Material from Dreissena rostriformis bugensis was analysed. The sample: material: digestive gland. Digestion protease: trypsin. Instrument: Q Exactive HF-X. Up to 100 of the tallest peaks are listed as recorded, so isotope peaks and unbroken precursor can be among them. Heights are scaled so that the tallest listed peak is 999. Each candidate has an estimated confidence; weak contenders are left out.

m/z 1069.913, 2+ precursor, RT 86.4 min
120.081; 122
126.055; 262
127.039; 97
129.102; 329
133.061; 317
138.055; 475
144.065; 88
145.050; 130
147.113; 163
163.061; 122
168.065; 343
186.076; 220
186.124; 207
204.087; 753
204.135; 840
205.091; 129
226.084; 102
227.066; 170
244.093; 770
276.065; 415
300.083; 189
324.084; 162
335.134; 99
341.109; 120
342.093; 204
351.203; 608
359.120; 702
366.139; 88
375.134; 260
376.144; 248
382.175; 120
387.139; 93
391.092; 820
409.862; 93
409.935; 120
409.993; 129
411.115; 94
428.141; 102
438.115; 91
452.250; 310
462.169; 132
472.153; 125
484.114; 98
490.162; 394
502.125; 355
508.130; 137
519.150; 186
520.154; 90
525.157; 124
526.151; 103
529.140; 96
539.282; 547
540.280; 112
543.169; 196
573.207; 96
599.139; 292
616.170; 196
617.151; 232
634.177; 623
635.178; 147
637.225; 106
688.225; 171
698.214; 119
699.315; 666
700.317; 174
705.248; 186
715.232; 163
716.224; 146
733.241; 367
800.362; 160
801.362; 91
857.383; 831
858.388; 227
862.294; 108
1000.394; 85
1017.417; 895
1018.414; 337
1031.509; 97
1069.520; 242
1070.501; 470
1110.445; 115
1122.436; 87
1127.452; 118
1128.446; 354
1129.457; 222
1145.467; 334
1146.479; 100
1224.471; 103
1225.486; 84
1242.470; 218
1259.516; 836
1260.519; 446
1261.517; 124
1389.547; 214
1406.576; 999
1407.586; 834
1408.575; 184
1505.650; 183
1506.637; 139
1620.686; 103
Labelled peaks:
- 147.113: y1
- 204.135: y2
- 351.203: y3
- 452.250: y4
- 539.282: y5
- 699.315: y6
- 800.362: y7
- 857.383: y8
- 1017.417: y9
- 1145.467: y10
- 1259.516: y11
- 1406.576: y12
- 1505.650: y13
- 1620.686: y14
- 244.093: b2
- 359.120: b3
- 519.150: b4
- 634.177: b5
- 733.241: b6
- 129.102: y1-H2O
- 186.124: y2-H2O
- 1000.394: y9-NH3
- 1127.452: y10-H2O
- 1128.446: y10-NH3
- 1389.547: y12-NH3
- 226.084: b2-H2O
- 227.066: b2-NH3
- 341.109: b3-H2O
- 342.093: b3-NH3
- 502.125: b4-NH3
- 616.170: b5-H2O
- 617.151: b5-NH3
- 715.232: b6-H2O
- 716.224: b6-NH3
- 705.248: a6
- 276.065: internal DC(+57.02)
- 375.134: internal C(+57.02)DV
- 391.092: internal DC(+57.02)D
- 490.162: internal DC(+57.02)DV
- 120.081: F immonium
- 520.154: b4 isotope
- 635.178: b5 isotope
- 700.317: y6 isotope
- 801.362: y7 isotope
- 858.388: y8 isotope
- 1018.414: y9 isotope
- 1129.457: y10-NH3 isotope
- 1146.479: y10 isotope
- 1260.519: y11 isotope
- 1261.517: y11 2nd isotope
- 1407.586: y12 isotope
Peptide candidates:
* DQDC(+57.02)DVFNQC(+57.02)GTC(+57.02)STFGK (0.99)
Modifications: carbamidomethylation on C4, carbamidomethylation on C10 and carbamidomethylation on C13
Elemental formula: C85H127N25O34S3
Matched intensity: 69%
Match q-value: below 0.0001
Measured neutral mass: 2137.811 Da